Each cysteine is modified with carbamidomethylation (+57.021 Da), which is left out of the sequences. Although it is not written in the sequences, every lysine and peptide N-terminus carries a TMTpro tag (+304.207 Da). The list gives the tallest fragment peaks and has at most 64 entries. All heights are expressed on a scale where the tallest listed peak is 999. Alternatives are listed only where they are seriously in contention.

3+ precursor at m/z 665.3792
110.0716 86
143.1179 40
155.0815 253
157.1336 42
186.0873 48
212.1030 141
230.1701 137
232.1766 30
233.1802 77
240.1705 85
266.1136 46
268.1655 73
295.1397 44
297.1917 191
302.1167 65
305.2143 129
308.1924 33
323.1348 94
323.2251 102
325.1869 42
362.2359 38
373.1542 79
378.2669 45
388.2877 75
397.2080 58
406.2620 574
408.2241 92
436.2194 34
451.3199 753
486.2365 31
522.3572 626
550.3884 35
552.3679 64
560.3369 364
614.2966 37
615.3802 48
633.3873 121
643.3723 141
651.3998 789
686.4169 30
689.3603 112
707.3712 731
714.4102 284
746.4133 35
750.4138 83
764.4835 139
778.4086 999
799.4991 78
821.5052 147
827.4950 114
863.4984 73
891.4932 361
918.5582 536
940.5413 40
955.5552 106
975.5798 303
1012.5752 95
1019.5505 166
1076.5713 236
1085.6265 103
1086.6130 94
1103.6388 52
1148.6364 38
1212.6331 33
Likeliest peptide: TPGM[Oxidation]AIQGPGIEAK, 0.99
Precursor mass error: -0.3 ppm | From protein: LOW QUALITY PROTEIN: neuroblast differentiation-associated protein AHNAK-like (LOC103063636, A0A9F5N5L0) | Organism: Python bivittatus | Observed mass: 1993.116 Da | Residues whose order the peaks leave open: none
Interpreted peaks: 778.4086 (b5); 651.3998 (y3); 451.3199 (y1); 707.3712 (b4); 522.3572 (y2); 406.2620 (b1); 918.5582 (y6); 560.3369 (b3); 891.4932 (b6); 975.5798 (y7); 714.4102 (y12-CH4SO++); 155.0815 (PG internal); 1076.5713 (b8); 1019.5505 (b7); 821.5052 (y5); 212.1030 (GPG internal); 643.3723 (b4-CH4SO); 764.4835 (y4); 305.2143 (cleaved tag); 633.3873 (y3-H2O); 827.4950 (b6-CH4SO); 689.3603 (b4-H2O); 955.5552 (b7-CH4SO); 1085.6265 (y8-H2O); 1012.5752 (b8-CH4SO); 1086.6130 (y8-NH3); 750.4138 (a5); 373.1542 (PGM[Oxidation]A internal); 268.1655 (PGI internal); 863.4984 (a6); 302.1167 (PGM[Oxidation] internal); 397.2080 (PGIE internal); 1103.6388 (y8); 186.0873 (QG internal); 378.2669 (a1); 325.1869 (GPGI internal); 614.2966 (PGM[Oxidation]AIQ internal); 746.4133 (y12++); 1212.6331 (b10-H2O); 486.2365 (PGM[Oxidation]AI internal)

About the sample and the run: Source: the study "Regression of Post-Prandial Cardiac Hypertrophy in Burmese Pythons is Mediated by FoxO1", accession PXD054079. Sample source (organism): Python bivittatus. Experimental condition: material: heart ventricle tissue; mixed: pooled feeding timepoints (TMT multiplex). The digestion used trypsin. Instrument | Q Exactive HF-X. Where isotope peaks gave a fragment's charge, it was converted to its singly charged m/z.